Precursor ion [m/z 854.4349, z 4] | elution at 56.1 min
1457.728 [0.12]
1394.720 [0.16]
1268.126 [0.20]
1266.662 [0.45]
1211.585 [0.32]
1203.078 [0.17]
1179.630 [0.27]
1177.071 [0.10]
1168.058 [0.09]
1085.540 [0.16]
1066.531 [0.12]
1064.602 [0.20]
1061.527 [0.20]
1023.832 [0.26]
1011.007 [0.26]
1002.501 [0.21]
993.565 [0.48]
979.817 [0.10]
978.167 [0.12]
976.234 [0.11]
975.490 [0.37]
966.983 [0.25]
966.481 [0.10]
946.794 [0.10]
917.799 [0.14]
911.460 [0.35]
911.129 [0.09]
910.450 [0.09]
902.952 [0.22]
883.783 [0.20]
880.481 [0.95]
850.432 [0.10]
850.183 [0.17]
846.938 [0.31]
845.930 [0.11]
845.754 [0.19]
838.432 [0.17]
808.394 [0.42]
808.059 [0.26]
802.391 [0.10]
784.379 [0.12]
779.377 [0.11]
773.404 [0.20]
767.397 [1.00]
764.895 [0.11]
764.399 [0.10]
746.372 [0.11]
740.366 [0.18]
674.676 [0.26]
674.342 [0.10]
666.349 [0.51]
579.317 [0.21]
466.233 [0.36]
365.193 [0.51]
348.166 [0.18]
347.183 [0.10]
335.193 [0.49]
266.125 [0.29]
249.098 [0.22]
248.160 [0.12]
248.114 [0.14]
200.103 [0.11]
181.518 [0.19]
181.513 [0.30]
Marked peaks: int(QA) = 200.103, b2-H2O = 248.114, y2 = 248.160, b2-NH3 = 249.098, b2 = 266.125, y3 = 335.193, b3-H2O = 347.183, b3-NH3 = 348.166, b3 = 365.193, y4 = 466.233, y5 = 579.317, y6 = 666.349, b18+++ = 674.342, b14-H2O++ = 764.399, b14-NH3++ = 764.895, y7 = 767.397, b14++ = 773.404, b21+++ = 784.379, b22+++ = 808.059, b22+++ M+1 = 808.394, b15-NH3++ = 838.432, b23+++ = 845.754, b15++ = 846.938, prec-NH3++++ = 850.183, prec-NH3++++ M+1 = 850.432, y8 = 880.481, b16-NH3++ = 902.952, b16++ = 911.460, b17-H2O++ = 966.481, b17-NH3++ = 966.983, b17++ = 975.490, y9 = 993.565, b18-NH3++ = 1002.501, b18++ = 1011.007, y10 = 1064.602, b19-NH3++ = 1066.531, y11 = 1179.630, b22-NH3++ = 1203.078, b22++ = 1211.585, y12 = 1266.662, b23++ = 1268.126, y13 = 1394.720
Candidates, best first:
1. QHVPGLLEEVREGTFEQAQSDALLTSLMSTK (99%)
PTMs: none
Molecular formula: C147H240N40O51S
Calculated mass: 3413.7137 Da
Precursor error: -0.9 ppm
Matched intensity: 78%
Cleavages seen: 18 of 30
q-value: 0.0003
From protein: EF-hand domain-containing protein (CHLRE_01g051050v5, A8HNF2)
Order taken from the database: Q1-H2, P4-T14, T30-K31

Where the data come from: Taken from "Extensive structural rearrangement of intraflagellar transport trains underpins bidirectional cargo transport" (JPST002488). Sample species: Chlamydomonas reinhardtii. Recorded for this sample: strain: CC-4422 (dhc1b-3, mt+); genotype: dhc1b-3 temperature-sensitive dynein-2 heavy chain mutant; material: cilia; treatment: 34 °C for 10 hours, in situ DSSO cross-linking; medium: Tris-acetate-phosphate (TAP); extract: DSSO cross-linked peptides, size exclusion chromatography fraction; fraction: SEC B2. Protein digestion was performed with trypsin. Acquisition instrument: Orbitrap Eclipse.